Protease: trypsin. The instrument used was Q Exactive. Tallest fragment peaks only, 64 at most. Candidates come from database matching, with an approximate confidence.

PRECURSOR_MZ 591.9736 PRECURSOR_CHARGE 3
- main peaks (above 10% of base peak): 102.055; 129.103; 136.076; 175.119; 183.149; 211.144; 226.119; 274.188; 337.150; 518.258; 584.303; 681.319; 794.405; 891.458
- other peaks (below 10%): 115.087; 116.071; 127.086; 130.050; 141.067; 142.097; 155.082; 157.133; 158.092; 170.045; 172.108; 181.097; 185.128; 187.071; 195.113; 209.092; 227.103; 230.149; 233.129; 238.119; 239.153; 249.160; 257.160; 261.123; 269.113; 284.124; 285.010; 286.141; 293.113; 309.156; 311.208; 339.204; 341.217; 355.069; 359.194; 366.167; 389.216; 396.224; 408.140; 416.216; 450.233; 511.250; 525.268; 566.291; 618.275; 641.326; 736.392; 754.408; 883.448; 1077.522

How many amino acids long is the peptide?
The peptide is 16 residues long.

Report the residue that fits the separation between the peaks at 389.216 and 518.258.
Between the peaks lies a gap of 129.042, matching glutamate (E), for which the residue mass is 129.043.

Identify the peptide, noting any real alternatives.
TKEPGALGEPLYEDVR
Confidence: 99%

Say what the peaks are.
274.188,y2
891.458,y7
681.319,y5
183.149,int PL-CO
794.405,y6
175.119,y1
136.076,Imm-Y
102.055,Imm-E
226.119,int PGA
211.144,int PL
518.258,y4
584.303,b6
389.216,y3
187.071,int GE
359.194,b3
1077.522,y9
155.082,int PG
230.149,b2
883.448,b9
525.268,int PGALGE
754.408,b8
408.140,int YED
339.204,int PGAL
227.103,int EP
209.092,int EP-H2O
158.092,y1-NH3
618.275,int PLYED
257.160,y2-NH3
293.113,int YE
195.113,y3^2
185.128,int AL
284.124,int EPG
157.133,int AL-CO
566.291,b6-H2O
396.224,int PGALG
736.392,b8-H2O
127.086,int PG-CO

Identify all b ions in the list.
b2, b3, b6, b8 and b9.